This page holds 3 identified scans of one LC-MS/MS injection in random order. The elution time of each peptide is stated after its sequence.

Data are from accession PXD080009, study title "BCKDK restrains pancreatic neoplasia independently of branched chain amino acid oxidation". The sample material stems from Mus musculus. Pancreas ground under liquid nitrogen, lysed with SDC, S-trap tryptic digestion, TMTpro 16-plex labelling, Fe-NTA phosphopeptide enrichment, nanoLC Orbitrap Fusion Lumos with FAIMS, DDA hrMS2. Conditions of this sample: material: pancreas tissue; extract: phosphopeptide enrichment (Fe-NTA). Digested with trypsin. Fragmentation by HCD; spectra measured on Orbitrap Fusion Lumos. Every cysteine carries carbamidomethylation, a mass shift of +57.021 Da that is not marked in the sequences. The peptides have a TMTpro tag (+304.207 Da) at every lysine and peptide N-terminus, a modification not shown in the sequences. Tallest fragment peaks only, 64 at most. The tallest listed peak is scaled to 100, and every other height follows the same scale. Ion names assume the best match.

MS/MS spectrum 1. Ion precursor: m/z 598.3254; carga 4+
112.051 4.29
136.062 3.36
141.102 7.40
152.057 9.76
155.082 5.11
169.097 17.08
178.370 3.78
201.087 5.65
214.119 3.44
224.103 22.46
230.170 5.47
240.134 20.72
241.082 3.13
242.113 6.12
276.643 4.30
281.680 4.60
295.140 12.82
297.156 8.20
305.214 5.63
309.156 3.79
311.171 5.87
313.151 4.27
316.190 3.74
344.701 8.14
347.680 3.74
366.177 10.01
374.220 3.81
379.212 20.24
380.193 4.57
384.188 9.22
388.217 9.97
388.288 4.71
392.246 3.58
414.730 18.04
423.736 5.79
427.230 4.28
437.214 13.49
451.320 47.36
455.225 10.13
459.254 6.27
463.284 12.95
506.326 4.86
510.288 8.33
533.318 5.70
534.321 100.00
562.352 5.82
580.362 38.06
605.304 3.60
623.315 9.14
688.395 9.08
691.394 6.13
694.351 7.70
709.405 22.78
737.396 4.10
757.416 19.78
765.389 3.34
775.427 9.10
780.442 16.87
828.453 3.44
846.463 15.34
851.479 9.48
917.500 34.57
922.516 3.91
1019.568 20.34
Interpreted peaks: internal AP-CO at 141.102; internal PG at 155.082; internal AP at 169.097; internal AE at 201.087; internal AAA at 214.119; internal PGS-H2O at 224.103; internal AAP at 240.134; internal PGS at 242.113; y2-H2O^2 at 281.680; internal AAPG at 297.156; whole tag at 305.214; internal AAPA at 311.171; internal APGS at 313.151; internal PGSAA at 384.188; b1 at 392.246; y1 at 451.320; internal PAAGSA at 455.225; b2 at 463.284; a3 at 506.326; y7^2 at 510.288; b3 at 534.321; y2-H2O at 562.352; y2 at 580.362; b5 at 688.395; y3-H2O at 691.394; y3 at 709.405; y13^2 at 737.396; b6-H2O at 757.416; b6 at 775.427; y4 at 780.442; b7-H2O at 828.453; b7 at 846.463; y5 at 851.479; b8 at 917.500; y6 at 922.516; y7 at 1019.568
Likeliest peptide: SAAPGSAAPAAGSAPAAAEEK, probability 99%
Elution time: 62.7 minutes

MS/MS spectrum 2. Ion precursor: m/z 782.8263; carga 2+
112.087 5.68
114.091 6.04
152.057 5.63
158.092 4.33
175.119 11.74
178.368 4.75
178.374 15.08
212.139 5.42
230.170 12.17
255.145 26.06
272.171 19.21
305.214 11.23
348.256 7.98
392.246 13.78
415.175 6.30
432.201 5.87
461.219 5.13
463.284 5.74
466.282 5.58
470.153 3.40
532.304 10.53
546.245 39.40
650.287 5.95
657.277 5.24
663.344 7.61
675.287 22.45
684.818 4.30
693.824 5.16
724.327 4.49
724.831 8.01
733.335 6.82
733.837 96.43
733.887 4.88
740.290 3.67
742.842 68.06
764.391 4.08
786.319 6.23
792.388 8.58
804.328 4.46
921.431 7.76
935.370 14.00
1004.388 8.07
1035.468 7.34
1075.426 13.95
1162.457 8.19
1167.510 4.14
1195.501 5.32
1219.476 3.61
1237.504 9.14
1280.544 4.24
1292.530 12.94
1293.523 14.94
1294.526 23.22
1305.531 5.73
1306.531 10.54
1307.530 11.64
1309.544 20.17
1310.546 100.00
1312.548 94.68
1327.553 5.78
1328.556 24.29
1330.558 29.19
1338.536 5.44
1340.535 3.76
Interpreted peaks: immonium R-NH3 at 112.087; y1-NH3 at 158.092; y1 at 175.119; y2-NH3 at 255.145; y2 at 272.171; whole tag at 305.214; b1 at 392.246; y3-NH3 at 415.175; y3 at 432.201; b2 at 463.284; b3-H3PO4 at 532.304; y5 at 546.245; y6-H2O at 657.277; b4-H3PO4 at 663.344; y6 at 675.287; prec-H3PO4^2 at 733.837; y7-H2O at 786.319; b5-H3PO4 at 792.388; y7 at 804.328; b6-H3PO4 at 921.431; y8 at 935.370; y9-H3PO4 at 1004.388; b8-H3PO4 at 1035.468; y10-H3PO4 at 1075.426; b9-H3PO4 at 1195.501
Likeliest peptide: SAS[+79.9663]MEEGGCPR, probability 99%
Elution time: 42.0 minutes

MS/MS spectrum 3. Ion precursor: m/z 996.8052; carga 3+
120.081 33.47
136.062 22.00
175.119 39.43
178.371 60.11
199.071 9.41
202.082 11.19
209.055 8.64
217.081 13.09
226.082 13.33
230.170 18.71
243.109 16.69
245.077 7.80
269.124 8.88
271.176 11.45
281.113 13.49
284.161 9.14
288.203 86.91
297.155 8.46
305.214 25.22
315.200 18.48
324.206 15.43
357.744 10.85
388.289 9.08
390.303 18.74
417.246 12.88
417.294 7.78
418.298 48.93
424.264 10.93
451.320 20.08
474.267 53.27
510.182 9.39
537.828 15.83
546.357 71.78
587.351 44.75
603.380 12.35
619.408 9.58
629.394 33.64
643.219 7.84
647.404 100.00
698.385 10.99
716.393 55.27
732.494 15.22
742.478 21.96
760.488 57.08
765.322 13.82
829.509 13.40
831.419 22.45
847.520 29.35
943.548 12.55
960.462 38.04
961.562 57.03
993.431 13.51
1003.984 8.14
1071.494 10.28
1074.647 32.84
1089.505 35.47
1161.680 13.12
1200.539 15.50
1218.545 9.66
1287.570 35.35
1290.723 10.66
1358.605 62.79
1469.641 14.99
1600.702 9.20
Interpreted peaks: y1 at 175.119; internal SE-H2O at 199.071; internal SN at 202.082; internal SE at 217.081; internal NQ at 243.109; internal ED at 245.077; y2-NH3 at 271.176; y2 at 288.203; whole tag at 305.214; a1 at 390.303; y3 at 417.246; b1 at 418.298; y4 at 474.267; b2 at 546.357; y5 at 587.351; a3 at 619.408; b3-H2O at 629.394; b3 at 647.404; y6-H2O at 698.385; y6 at 716.393; a4 at 732.494; b4-H2O at 742.478; b4 at 760.488; b5-H2O at 829.509; y7 at 831.419; b5 at 847.520; b6-H2O at 943.548; y8 at 960.462; b6 at 961.562; y9-H2O at 1071.494; b7 at 1074.647; y9 at 1089.505; b8 at 1161.680; y10-H2O at 1200.539; y10 at 1218.545; y11-H3PO4 at 1287.570; b9 at 1290.723; y12-H3PO4 at 1358.605; y14-H3PO4 at 1600.702
Likeliest peptide: LQTISNLSENQAS[+79.9663]EEEDELGELR, probability 99%
Elution time: 137.5 minutes